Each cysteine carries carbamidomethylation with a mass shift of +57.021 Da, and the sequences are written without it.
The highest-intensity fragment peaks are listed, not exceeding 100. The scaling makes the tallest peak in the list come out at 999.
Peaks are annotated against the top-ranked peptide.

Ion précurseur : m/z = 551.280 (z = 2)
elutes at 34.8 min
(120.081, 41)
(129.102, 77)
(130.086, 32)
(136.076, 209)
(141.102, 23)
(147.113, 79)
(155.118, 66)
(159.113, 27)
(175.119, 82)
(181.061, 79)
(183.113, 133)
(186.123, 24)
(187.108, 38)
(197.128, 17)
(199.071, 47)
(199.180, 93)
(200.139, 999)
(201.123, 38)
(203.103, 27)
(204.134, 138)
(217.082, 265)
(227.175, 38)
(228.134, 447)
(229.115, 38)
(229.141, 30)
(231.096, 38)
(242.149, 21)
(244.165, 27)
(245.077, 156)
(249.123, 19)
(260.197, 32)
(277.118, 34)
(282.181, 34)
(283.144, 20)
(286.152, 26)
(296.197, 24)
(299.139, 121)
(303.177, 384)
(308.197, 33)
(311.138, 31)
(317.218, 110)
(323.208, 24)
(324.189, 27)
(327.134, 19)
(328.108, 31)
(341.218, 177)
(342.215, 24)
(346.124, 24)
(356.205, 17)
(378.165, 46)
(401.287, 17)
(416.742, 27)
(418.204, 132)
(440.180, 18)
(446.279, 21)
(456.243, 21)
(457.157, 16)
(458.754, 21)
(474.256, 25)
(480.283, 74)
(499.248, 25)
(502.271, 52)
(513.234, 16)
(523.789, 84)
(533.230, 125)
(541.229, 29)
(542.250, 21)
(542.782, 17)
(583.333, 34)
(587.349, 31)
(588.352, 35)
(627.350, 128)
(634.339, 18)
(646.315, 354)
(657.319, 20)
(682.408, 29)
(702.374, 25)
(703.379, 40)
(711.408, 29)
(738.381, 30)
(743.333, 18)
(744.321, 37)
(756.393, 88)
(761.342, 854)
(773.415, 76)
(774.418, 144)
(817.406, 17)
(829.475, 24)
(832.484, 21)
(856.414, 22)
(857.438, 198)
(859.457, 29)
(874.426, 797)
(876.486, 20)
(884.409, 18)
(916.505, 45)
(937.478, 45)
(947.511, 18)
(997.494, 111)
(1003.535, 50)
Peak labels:
y1	175.119
y2	303.177
y3	418.204
y4	533.230
y5	646.315
y6	761.342
y7	874.426
b2	228.134
b3	341.218
b4	456.243
y2-NH3	286.152
y6-H2O	743.333
y6-NH3	744.321
y7-H2O	856.414
b3-H2O	323.208
b3-NH3	324.189
a2	200.139
int(LI-CO)	199.180
int(LI)	227.175
Peptide: NLIDLDDQR (confidence 0.99)
Intensity explained: 53%
Precursor neutral mass: 1100.545 Da
Order taken from the database: N1-L2
Further peaks fit a co-eluting peptide: DETEFYLGK, charge 2, m/z 551.26; its peaks: y1 147.113, y2 204.134, b2 245.077, y3 317.218, b3 346.124, y4 480.283, y5 627.350, y6 756.393, y7 857.438

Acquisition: Conditions of this sample: run type: standard. Fragmented by HCD. Source: synthetic peptides.